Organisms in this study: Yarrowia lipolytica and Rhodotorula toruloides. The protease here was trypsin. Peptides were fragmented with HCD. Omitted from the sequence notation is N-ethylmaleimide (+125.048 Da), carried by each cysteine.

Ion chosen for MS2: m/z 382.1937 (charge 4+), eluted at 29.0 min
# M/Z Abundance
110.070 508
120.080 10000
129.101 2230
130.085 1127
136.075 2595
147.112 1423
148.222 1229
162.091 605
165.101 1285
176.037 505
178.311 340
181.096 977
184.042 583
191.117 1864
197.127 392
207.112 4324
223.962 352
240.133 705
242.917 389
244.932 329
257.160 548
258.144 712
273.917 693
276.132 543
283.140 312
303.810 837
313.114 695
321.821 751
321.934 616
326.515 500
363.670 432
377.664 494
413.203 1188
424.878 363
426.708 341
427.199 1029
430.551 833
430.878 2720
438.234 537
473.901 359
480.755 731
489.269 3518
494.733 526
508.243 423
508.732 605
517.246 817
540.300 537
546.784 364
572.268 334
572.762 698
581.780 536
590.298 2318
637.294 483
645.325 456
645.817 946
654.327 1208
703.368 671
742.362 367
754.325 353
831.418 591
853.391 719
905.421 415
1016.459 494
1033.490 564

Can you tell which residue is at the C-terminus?
Residue: lysine (K).

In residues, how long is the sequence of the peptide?
12 amino acid residues.

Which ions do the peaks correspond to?
110.070: H immonium, 120.080: F immonium, 129.101: y1-H2O+, 130.085: y1-NH3+, 136.075: Y immonium, 147.112: y1+, 191.117: a2+, 257.160: y2-H2O+, 258.144: y2-NH3+, 276.132: FQ internal, 326.515: y7+++, 438.234: y3+, 480.755: y7-NH3++, 489.269: y7++, 540.300: HRFV internal, 546.784: y8++, 581.780: y9-NH3++, 590.298: y9++, 645.325: y10-H2O++, 645.817: y10-NH3++, 654.327: y10++

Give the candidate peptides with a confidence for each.
#1 AFQSDHRFVYQK | very strong